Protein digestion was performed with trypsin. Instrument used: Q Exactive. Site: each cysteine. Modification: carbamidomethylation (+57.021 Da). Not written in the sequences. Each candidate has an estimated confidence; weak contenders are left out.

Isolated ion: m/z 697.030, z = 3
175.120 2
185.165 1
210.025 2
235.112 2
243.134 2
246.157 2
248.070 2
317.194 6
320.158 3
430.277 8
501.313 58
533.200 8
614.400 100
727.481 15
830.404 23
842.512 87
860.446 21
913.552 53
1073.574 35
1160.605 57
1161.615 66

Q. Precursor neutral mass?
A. Applying (m/z − 1.00728) × 3 yields 2088.068 Da.

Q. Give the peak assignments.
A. 175.120: y1; 243.134: b2; 246.157: y2; 248.070: SC internal; 317.194: y3; 430.277: y4; 501.313: y5; 614.400: y6; 727.481: y7; 830.404: b8; 842.512: y8; 913.552: y9; 1073.574: y10; 1160.605: y11; 1161.615: y11 isotope

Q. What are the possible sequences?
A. LEASCLGVVSCADILALAAR 99%

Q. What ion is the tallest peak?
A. Identity of m/z 614.400: y6 - the last 6 residues (LALAAR), charge 1+.

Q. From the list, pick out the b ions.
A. b2 and b8.